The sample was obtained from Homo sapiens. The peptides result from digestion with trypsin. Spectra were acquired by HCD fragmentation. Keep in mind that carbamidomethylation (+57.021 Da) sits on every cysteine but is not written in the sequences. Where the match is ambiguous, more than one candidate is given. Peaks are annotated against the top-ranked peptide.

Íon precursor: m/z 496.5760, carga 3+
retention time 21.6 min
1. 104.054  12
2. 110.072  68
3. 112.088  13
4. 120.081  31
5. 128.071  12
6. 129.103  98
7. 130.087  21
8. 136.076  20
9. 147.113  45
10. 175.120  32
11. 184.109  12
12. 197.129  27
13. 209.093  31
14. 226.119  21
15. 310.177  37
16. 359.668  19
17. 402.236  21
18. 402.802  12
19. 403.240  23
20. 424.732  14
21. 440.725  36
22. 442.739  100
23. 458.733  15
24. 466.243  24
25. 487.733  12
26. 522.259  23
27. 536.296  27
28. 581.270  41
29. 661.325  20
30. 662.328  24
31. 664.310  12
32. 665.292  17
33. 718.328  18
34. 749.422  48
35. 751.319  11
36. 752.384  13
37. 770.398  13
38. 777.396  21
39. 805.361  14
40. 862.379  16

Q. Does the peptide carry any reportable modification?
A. The answer is no.

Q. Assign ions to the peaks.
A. 175.12 [y(1)], 466.24 [y(3)], 581.27 [y(4)], 718.33 [y(5)], 359.67 [y(5)++], 805.36 [y(6)], 536.30 [b(4)], 770.40 [b(6)], 752.38 [b(6)-H2O], 110.07 [Imm-H], 112.09 [Imm-R-NH3], 120.08 [Imm-F], 136.08 [Imm-Y]

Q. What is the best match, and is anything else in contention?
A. RHLEFSHDQYR - very high

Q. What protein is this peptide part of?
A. N-acetylneuraminate-9-phosphate synthase (NANS, Q9NR45), residues 86 to 96.

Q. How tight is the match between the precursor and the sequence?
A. Calculated m/z 496.5761 implies an error of -0.3 ppm.